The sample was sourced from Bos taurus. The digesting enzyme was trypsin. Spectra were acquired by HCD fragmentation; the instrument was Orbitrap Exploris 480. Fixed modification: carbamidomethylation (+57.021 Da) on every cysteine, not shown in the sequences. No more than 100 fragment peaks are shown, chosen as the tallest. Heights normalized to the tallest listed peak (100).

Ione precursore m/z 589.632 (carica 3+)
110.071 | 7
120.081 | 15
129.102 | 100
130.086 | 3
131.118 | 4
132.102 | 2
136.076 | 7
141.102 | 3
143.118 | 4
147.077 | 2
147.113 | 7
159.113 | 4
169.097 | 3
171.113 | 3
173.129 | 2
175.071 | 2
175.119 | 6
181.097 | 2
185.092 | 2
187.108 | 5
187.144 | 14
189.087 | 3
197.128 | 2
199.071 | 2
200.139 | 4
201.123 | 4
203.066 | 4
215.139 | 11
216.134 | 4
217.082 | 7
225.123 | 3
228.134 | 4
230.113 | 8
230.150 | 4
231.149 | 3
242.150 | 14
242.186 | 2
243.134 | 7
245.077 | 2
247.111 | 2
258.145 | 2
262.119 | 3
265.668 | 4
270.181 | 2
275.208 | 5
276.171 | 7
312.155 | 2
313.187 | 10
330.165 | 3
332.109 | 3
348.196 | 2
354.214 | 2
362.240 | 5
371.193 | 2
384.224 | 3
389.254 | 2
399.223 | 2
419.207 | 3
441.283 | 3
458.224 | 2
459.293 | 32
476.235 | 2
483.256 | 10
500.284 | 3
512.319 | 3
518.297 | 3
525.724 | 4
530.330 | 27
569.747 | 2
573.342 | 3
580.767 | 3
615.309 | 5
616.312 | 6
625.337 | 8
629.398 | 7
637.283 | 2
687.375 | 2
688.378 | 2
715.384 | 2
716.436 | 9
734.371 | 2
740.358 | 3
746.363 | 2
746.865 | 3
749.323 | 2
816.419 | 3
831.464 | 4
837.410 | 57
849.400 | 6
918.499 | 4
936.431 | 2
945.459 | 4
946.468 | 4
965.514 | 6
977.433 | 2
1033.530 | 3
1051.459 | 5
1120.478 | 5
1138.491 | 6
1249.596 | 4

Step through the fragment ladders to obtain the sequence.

Given a precursor m/z of 589.632 and a charge of 3+, the neutral mass equals 1765.874 Da.

y ladder (C-terminus first), start = water + proton (19.018):
y1 147.113: +128.095 = K
y2 275.208: +128.095 = K
y3 362.240: +87.032 = S
y4 459.293: +97.053 = P
y5 530.330: +71.037 = A
y6 629.398: +99.068 = V
y7 716.436: +87.038 = S
y8 831.464: +115.028 = D
y? 1249.596: +418.132 = a gap (residues unknown)
Beyond the last y ion, up to the whole peptide (MH+): 517.29 = a gap (residues unknown)

From the N-terminus, the b series, with one proton (1.007) as its origin:
b2 276.171: +275.164 = possibly F + K
b3 389.254: +113.083 = L/I
b4 518.297: +129.043 = E
b6 734.371: +216.074 = possibly D + T, or E + S
b7 849.400: +115.029 = D
b8 936.431: +87.031 = S
b9 1051.459: +115.028 = D
b10 1138.491: +87.032 = S

Combined: {275.164}LE{216.074}DSDSVAPSKK. These steps give only the mass of each gap. Leu and Ile weigh the same, so both are written L.

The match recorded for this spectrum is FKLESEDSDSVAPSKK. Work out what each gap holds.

- FK: calculated 275.163, observed 275.164
- SE: calculated 216.075, observed 216.074
Calculated mass 1765.873 Da; observed 1765.874 Da.

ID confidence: almost certain
Fragment matches: 147.113 is y1, 275.208 is y2, 362.240 is y3, 459.293 is y4, 230.150 is y4^2, 530.330 is y5, 265.668 is y5^2, 629.398 is y6, 716.436 is y7, 831.464 is y8, 1249.596 is y12, 746.363 is y14^2, 276.171 is b2, 389.254 is b3, 518.297 is b4, 734.371 is b6, 849.400 is b7, 936.431 is b8, 1051.459 is b9, 1138.491 is b10, 569.747 is b10^2, 129.102 is y1-H2O, 130.086 is y1-NH3, 441.283 is y4-H2O, 512.319 is y5-H2O, 500.284 is b4-H2O, 1120.478 is b10-H2O, 258.145 is internal-SVA, 312.155 is internal-LES-H2O, 313.187 is internal-PSK, 330.165 is internal-LES, 332.109 is internal-SED, 384.224 is internal-APSK, 120.081 is imm(F), 746.865 is y14^2 13C